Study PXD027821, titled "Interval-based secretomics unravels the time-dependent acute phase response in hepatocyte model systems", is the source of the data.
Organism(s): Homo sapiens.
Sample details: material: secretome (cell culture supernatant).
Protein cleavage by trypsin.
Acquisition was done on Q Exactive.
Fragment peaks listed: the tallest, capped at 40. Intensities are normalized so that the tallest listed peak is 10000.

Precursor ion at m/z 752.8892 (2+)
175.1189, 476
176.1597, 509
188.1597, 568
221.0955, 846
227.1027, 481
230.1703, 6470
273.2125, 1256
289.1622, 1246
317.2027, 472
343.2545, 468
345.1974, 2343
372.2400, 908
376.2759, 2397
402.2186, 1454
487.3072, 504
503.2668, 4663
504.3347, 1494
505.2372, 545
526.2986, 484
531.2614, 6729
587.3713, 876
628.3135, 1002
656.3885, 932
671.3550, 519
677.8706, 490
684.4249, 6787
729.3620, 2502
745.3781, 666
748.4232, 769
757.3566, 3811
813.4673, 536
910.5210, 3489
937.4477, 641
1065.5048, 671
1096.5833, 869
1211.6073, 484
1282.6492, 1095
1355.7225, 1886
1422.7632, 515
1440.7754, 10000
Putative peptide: (+229.16)-DGEPEPM(+15.99)QK(+229.16)
Est. probability: 0.99
Close rivals: none in contention
PTMs: a TMT 6/10/11-plex tag on the N-terminus, oxidation on M7 and a TMT 6/10/11-plex tag on K9 | Elemental formula: C58[13C]8H107N13[15N]2O22S | Theoretical neutral mass: 1503.7645 Da | Matched intensity: 67% | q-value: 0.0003 | Protein: Retinoblastoma-binding protein 5 (RBBP5, Q15291) | Location: 236-244 | Taxon: Homo sapiens
Fragment matches:
230.17 intact tag
317.20 a1
345.20 b1
376.28 y1
402.22 b2
487.31 y2-NH3
503.27 a3
504.33 y2
531.26 b3
587.37 y3-CH4SO
628.31 b4
684.42 y4-CH4SO
729.36 a5
748.42 y4
757.36 b5
813.47 y5-CH4SO
910.52 y6-CH4SO
937.45 b7-CH4SO
1065.50 b8-CH4SO
1096.58 y8-CH4SO